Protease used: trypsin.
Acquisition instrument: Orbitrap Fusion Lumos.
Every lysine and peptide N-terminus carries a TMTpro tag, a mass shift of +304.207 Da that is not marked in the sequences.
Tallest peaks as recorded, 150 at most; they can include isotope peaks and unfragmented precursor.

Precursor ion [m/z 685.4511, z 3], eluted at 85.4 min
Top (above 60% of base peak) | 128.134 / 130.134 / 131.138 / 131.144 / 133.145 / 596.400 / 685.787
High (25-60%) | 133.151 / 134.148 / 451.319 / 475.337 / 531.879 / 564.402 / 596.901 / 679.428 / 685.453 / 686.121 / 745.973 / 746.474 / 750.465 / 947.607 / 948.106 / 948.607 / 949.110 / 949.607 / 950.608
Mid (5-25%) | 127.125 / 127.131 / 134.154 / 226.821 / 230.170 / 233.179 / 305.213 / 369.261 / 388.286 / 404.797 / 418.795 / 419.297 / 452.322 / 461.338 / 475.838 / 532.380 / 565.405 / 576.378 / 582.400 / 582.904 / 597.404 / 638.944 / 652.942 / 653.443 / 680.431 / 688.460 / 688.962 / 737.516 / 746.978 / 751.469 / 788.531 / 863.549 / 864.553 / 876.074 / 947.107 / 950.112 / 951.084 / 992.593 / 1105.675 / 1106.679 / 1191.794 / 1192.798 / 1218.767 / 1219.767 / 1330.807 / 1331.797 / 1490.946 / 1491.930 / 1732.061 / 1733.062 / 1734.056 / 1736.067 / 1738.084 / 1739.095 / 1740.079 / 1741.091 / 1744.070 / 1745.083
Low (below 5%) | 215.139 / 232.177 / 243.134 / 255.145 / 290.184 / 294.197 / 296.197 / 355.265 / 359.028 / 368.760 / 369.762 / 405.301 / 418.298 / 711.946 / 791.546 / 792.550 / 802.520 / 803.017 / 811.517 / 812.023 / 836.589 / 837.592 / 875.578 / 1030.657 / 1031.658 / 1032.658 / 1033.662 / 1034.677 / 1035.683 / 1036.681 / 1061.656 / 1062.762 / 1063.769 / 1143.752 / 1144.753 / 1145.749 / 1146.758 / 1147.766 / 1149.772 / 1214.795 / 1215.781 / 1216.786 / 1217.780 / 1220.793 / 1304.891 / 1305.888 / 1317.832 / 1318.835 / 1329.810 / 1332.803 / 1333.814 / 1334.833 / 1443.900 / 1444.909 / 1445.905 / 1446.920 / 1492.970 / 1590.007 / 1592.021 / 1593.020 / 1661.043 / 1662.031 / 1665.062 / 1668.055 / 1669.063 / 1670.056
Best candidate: KVLLEIADLK
Match probability: 0.99
Mods: only the fixed ones
Molecular formula: C77[13C]21H171N15[15N]6O24
Calculated monoisotopic mass: 2053.3332 Da
Precursor error: -0.9 ppm
Share of listed intensity explained: 65%
Bond coverage: 9 of 9
Residues whose order the peaks leave open: none
Peak labels: 127.125: reporter, 127.131: reporter, 128.134: reporter, 130.134: reporter, 131.138: reporter, 131.144: reporter, 133.145: reporter, 133.151: reporter, 134.148: reporter, 134.154: reporter, 215.139: int(LE-28), 243.134: int(LE), 305.213: intact tag, 369.261: b1^2, 369.762: b1^2 iso1, 418.795: b2^2, 419.297: b2^2 iso1, 451.319: y1, 452.322: y1 iso1, 475.337: b3^2, 475.838: b3^2 iso1, 531.879: b4^2, 532.380: b4^2 iso1, 564.402: y2, 565.405: y2 iso1, 596.400: b5^2, 596.901: b5^2 iso1, 597.404: b5^2 iso2, 652.942: b6^2, 653.443: b6^2 iso1, 679.428: y3, 680.431: y3 iso1, 685.453: prec^3, 688.460: b7^2, 688.962: b7^2 iso1, 737.516: b1, 745.973: b8^2, 746.474: b8^2 iso1, 746.978: b8^2 iso2, 750.465: y4, 751.469: y4 iso1, 802.520: b9^2, 803.017: b9^2 iso1, 836.589: b2, 837.592: b2 iso1, 863.549: y5, 864.553: y5 iso1, 992.593: y6, 1105.675: y7, 1106.679: y7 iso1, 1191.794: b5, 1192.798: b5 iso1, 1218.767: y8, 1219.767: y8 iso1, 1317.832: y9, 1318.835: y9 iso1, 1490.946: b8